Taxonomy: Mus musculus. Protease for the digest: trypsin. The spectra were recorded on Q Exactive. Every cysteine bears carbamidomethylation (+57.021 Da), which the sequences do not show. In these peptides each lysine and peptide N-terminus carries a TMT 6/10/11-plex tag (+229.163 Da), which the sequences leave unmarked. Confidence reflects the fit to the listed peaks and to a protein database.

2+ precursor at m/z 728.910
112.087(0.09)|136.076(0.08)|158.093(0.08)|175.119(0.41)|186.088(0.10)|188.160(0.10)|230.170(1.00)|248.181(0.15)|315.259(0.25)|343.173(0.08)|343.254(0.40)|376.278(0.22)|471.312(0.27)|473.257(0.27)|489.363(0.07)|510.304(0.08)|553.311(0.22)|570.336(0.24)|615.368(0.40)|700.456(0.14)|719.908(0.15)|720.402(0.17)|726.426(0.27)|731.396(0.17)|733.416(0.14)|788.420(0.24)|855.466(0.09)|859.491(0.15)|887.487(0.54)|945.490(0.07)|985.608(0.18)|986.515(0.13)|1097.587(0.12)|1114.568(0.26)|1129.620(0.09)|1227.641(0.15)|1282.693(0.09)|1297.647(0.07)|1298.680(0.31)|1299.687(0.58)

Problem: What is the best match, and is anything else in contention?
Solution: LQMEGVPLGQR
How sure: high, 99%
Competing matches: -

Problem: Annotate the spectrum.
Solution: 112.087 is imm(R-17); 158.093 is y1-17; 175.119 is y1; 186.088 is GQ internal; 230.170 is tag ion; 315.259 is a1; 343.173 is y3-17; 343.254 is b1; 471.312 is b2; 553.311 is y5-17; 570.336 is y5; 719.908 is prec-18^2+; 720.402 is prec-17^2+; 726.426 is y7; 731.396 is b4; 788.420 is b5; 855.466 is y8; 859.491 is a6; 887.487 is b6; 986.515 is y9; 1114.568 is y10; 1282.693 is b10

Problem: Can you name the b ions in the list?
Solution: b1, b2, b4, b5, b6 and b10.

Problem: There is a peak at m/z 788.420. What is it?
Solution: The signal at m/z 788.420 is annotated b5: the first 5 residues (LQMEG), charge 1+.

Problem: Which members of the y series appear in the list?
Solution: y1, y5, y7, y8, y9 and y10.